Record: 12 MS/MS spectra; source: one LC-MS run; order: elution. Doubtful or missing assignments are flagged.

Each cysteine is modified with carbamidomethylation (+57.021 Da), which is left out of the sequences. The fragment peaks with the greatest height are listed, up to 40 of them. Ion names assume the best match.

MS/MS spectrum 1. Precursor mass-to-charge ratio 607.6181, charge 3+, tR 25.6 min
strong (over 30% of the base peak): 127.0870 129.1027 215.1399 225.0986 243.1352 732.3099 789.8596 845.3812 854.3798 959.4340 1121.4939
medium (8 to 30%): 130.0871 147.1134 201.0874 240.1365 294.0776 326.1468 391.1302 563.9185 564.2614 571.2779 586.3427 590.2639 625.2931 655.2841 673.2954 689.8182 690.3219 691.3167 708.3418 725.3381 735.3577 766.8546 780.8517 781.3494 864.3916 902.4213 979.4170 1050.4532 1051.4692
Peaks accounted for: 129.1027: y_1-H2O | 130.0871: y_1-NH3 | 147.1134: y_1 | 201.0874: internal EA | 215.1399: a_2 | 243.1352: b_2 | 625.2931: y_11++ | 689.8182: y_12++ | 690.3219: y_12++ iso1 | 725.3381: y_13++ | 780.8517: y_14-H2O++ | 781.3494: y_14-NH3++ | 789.8596: y_14++ | 845.3812: y_15-H2O++ | 854.3798: y_15++ | 864.3916: y_7 | 979.4170: y_8 | 1050.4532: y_9 | 1121.4939: y_10
Proposed sequence: LEEAEKAADES(fo)ERGMK
Confidence: 0.85
Other contenders: other, probability 0.15
Modifications: formylation on S11 | Precursor mass error: +3.7 ppm

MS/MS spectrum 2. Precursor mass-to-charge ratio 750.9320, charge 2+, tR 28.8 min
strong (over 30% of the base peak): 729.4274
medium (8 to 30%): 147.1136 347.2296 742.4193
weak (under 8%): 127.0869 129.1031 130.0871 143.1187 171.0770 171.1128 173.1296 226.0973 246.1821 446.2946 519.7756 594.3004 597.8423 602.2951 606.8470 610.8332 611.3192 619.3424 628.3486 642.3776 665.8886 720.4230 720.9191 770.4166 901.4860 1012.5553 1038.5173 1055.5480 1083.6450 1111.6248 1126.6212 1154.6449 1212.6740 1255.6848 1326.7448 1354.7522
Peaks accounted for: 129.1031: y_1-H2O | 130.0871: y_1-NH3 | 143.1187: a_2 | 147.1136: y_1 | 171.1128: b_2 | 246.1821: y_2 | 347.2296: y_3 | 446.2946: y_4 | 519.7756: b_10-NH3++ | 619.3424: b_12-H2O++ | 628.3486: b_12++ | 665.8886: y_12++ | 742.4193: prec-NH3++ | 770.4166: b_7 | 1038.5173: b_10-NH3 | 1055.5480: b_10 | 1154.6449: b_11 | 1255.6848: b_12 | 1354.7522: b_13
Proposed sequence: GLVQSREGGK(carb)VTVK
Confidence: 0.40
Other contenders: other, probability 0.60

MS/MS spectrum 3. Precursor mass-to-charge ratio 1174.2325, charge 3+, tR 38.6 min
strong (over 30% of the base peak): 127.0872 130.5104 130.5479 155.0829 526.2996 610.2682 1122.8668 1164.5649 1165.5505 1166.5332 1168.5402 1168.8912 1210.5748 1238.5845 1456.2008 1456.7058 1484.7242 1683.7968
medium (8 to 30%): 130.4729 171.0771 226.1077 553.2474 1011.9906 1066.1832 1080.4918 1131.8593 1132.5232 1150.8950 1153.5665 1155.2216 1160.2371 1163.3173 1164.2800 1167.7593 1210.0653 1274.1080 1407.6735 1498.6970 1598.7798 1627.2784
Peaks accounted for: 127.0872: a_2 | 155.0829: b_2 | 171.0771: internal P(ox)G | 526.2996: y_6 | 553.2474: b_6 | 610.2682: b_7 | 1011.9906: y_22++ | 1122.8668: y_37+++ | 1155.2216: y_38+++ | 1168.5402: prec-NH3+++ | 1210.0653: y_26++ | 1210.5748: y_26++ iso1 | 1238.5845: y_27++ | 1274.1080: y_28++ | 1407.6735: y_31++ | 1456.2008: y_32++ | 1456.7058: y_32++ iso1 | 1484.7242: y_33++ | 1498.6970: b_17 | 1598.7798: y_35++ | 1627.2784: y_36++ | 1683.7968: y_37++
Proposed sequence: GPP(ox)GPMGPPGLAGPP(ox)GEAGREGSP(ox)GAEGAP(ox)GRDGPAGPK
Confidence: 0.35
Other contenders: GPP(ox)GPMGPPGLAGP(ox)PGEAGREGSP(ox)GAEGAP(ox)GRDGPAGPK, probability 0.05; other, probability 0.60

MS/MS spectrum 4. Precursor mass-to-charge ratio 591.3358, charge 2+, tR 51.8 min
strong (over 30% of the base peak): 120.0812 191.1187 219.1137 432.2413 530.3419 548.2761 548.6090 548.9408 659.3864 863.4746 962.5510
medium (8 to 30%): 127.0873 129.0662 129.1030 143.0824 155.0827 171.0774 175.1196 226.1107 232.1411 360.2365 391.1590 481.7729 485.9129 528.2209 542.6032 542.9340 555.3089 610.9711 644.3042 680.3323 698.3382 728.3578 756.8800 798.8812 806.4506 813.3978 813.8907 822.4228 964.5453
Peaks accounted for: 120.0812: imm. F | 175.1196: y_1 | 191.1187: a_2 | 219.1137: b_2 | 232.1411: y_2 | 360.2365: y_3 | 391.1590: internal GFEG | 432.2413: y_8++ | 481.7729: y_9++ | 530.3419: y_5 | 555.3089: y_10++ | 659.3864: y_6 | 806.4506: y_7 | 863.4746: y_8 | 962.5510: y_9
Proposed sequence: AFVGFEGIKGR isolated at M+1
Confidence: 0.99
Other contenders: none found
Modifications: none

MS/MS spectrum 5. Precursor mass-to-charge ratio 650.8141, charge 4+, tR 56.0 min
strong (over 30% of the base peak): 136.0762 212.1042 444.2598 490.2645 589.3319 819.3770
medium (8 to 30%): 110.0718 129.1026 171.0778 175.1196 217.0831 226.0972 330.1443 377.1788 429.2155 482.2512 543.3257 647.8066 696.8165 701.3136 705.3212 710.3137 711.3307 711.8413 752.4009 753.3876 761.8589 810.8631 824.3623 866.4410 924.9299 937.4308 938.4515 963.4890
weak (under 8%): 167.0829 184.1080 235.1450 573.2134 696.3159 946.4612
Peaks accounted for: 110.0718: imm. H | 136.0762: imm. Y | 175.1196: y_1 | 184.1080: internal PN-CO | 212.1042: internal PN | 217.0831: b_2 | 377.1788: y_3 | 482.2512: y_8++ | 490.2645: y_4 | 589.3319: y_5 | 647.8066: b_12++ | 696.3159: b_13-H2O++ | 696.8165: b_13-H2O++ iso1 | 705.3212: b_13++ | 710.3137: b_6 | 711.3307: y_12++ | 752.4009: y_6 | 761.8589: b_14++ | 810.8631: b_15-NH3++ | 819.3770: b_15++ | 824.3623: b_7 | 866.4410: y_7 | 924.9299: b_17++ | 937.4308: b_8 | 946.4612: y_8-NH3 | 963.4890: y_8
Proposed sequence: TDLNHENLKGGDDLDPNYVLS(fo)SR
Confidence: 0.45
Other contenders: TDLNHENLKGGDDLDPNYVLSS(fo)R, probability 0.45

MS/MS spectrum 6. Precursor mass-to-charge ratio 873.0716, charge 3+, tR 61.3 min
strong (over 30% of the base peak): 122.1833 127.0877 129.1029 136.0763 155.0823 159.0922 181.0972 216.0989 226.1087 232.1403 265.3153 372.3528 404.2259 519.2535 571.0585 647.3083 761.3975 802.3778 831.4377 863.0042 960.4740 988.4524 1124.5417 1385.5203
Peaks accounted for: 136.0763: imm. Y | 159.0922: imm. W | 216.0989: internal QS | 232.1403: y_2 | 404.2259: y_4 | 519.2535: y_5 | 647.3083: y_6 | 802.3778: b_8 | 831.4377: y_8 | 960.4740: y_9 | 988.4524: b_9
Proposed sequence: SSRAEAEAWYQSQYEALQN(deam)TAGR
Confidence: 0.90
Other contenders: none found
Modifications: deamidation on N19 | Precursor mass error: +3.4 ppm

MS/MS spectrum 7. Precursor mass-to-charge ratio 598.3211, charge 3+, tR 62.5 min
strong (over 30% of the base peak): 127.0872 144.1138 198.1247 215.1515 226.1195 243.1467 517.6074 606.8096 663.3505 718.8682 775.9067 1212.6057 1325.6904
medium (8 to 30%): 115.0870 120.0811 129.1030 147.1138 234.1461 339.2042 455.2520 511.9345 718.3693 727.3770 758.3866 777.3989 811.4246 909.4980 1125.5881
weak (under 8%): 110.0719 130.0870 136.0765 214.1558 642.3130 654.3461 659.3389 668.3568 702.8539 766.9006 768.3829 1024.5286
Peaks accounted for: 120.0811: imm. F | 129.1030: y_1-H2O | 130.0870: y_1-NH3 | 144.1138: a_1 | 147.1138: y_1 | 215.1515: a_2 | 226.1195: b_2-NH3 | 234.1461: y_2 | 243.1467: b_2 | 339.2042: internal PQL | 455.2520: y_7++ | 517.6074: y_13+++ | 606.8096: y_10++ | 642.3130: internal PQLSTD | 654.3461: y_11-H2O++ | 663.3505: y_11++ | 668.3568: y_5 | 718.3693: y_12-H2O++ | 718.8682: y_12-NH3++ | 727.3770: y_12++ | 766.9006: y_13-H2O++ | 775.9067: y_13++ | 811.4246: y_14++ | 909.4980: y_7 | 1024.5286: y_8 | 1125.5881: b_10 | 1212.6057: y_10 | 1325.6904: y_11
Proposed sequence: K(carb)APQLSTDQLRMFSK
Confidence: 0.90
Other contenders: none found
Modifications: carbamylation on K1 | Precursor mass error: +6.3 ppm

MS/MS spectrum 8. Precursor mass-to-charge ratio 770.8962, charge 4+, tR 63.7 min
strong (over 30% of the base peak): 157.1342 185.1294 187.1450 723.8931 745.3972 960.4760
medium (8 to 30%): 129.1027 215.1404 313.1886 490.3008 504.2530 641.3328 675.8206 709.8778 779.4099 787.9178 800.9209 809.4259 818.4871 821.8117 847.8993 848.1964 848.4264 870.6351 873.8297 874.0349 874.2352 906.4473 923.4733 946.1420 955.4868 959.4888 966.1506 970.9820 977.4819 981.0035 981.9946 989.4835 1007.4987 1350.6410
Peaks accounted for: 129.1027: y_1-H2O | 157.1342: a_2 | 185.1294: b_2 | 187.1450: internal TL-CO | 215.1404: internal TL | 313.1886: b_3 | 490.3008: y_4 | 504.2530: b_9++ | 675.8206: b_12++ | 709.8778: y_12++ | 745.3972: y_13++ | 800.9209: y_14-NH3++ | 809.4259: y_14++ | 818.4871: y_7 | 906.4473: b_8 | 923.4733: y_16++ | 966.1506: y_25+++ | 981.0035: y_17++ | 989.4835: b_9-H2O | 1007.4987: b_9 | 1350.6410: b_12
Proposed sequence: ALQEAHQQTLDDLQAEEDKVNTLTK(carb)AK
Confidence: 0.35
Other contenders: other, probability 0.65

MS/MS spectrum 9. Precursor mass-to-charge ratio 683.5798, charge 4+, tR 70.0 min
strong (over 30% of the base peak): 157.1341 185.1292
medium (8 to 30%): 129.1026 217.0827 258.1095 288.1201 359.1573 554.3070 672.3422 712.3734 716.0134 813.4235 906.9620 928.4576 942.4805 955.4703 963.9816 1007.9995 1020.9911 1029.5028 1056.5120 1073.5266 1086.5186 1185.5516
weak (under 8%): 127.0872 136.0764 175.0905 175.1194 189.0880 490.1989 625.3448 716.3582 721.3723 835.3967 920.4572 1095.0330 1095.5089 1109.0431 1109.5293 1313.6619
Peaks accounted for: none made
Proposed sequence: unidentified

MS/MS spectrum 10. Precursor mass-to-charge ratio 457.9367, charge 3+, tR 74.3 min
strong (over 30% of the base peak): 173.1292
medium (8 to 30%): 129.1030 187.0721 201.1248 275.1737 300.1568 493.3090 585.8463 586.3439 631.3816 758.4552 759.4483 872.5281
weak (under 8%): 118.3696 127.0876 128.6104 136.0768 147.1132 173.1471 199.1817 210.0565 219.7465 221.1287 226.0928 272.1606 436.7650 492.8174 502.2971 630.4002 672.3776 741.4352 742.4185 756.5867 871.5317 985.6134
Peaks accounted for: 129.1030: y_1-H2O | 147.1132: y_1 | 173.1292: a_2 | 187.0721: internal GE | 201.1248: b_2 | 275.1737: y_3 | 300.1568: internal LGE | 436.7650: y_8++ | 493.3090: y_9++ | 586.3439: y_11++ | 631.3816: y_6 | 742.4185: y_7-NH3 | 759.4483: y_7 | 872.5281: y_8 | 985.6134: y_9
Proposed sequence: SLGELIQKLN(deam)GAK
Confidence: 0.75
Other contenders: SLGELIQ(deam)KLNGAK, probability 0.20

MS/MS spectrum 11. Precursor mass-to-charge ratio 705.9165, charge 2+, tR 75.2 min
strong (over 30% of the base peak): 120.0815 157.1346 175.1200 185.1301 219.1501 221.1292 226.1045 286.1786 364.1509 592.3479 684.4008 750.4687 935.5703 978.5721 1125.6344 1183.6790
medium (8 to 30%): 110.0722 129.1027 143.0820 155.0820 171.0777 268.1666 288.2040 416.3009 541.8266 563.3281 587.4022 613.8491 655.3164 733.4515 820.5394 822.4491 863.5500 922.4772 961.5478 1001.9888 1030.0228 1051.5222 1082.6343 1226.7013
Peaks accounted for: 120.0815: imm. F | 157.1346: a_2 | 175.1200: y_1 | 185.1301: b_2 | 268.1666: b_3-H2O | 286.1786: b_3 | 288.2040: y_2 | 364.1509: internal TFD | 416.3009: y_3 | 563.3281: y_8++ | 587.4022: y_4 | 613.8491: y_9++ | 733.4515: y_5-NH3 | 750.4687: y_5 | 863.5500: y_6 | 961.5478: y_7-NH3 | 978.5721: y_7 | 1125.6344: y_8 | 1226.7013: y_9
Proposed sequence: ALTFDIYK(carb)KLR
Confidence: 0.85
Other contenders: other, probability 0.15
Modifications: carbamylation on K8 | Precursor mass error: +10.9 ppm

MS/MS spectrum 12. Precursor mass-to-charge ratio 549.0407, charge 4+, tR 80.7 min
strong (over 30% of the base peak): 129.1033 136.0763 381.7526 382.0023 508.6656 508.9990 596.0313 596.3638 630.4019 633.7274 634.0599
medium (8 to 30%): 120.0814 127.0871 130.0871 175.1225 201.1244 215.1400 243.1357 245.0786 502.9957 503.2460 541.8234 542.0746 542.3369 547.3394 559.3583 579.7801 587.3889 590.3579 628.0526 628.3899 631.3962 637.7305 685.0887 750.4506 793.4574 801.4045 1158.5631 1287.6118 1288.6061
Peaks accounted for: 129.1033: y_1-H2O | 130.0871: y_1-NH3 | 136.0763: imm. Y | 215.1400: a_2 | 243.1357: b_2 | 542.3369: y_4-NH3 | 559.3583: y_4 | 579.7801: b_10++ | 630.4019: y_5 | 793.4574: y_6 | 801.4045: b_7 | 1158.5631: b_10 | 1287.6118: b_11 | 1288.6061: b_11 iso1
Proposed sequence: LEKSIDDLEDELYAQK(carb)LK
Confidence: 0.40
Other contenders: other, probability 0.60

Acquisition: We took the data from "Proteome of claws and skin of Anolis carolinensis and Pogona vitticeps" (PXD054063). Species listed for the study: Anolis carolinensis and Pogona vitticeps. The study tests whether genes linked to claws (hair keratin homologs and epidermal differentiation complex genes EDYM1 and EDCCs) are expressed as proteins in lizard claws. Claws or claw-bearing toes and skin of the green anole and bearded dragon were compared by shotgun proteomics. For digestion, trypsin was used. Instrument: Orbitrap Exploris 480, HCD.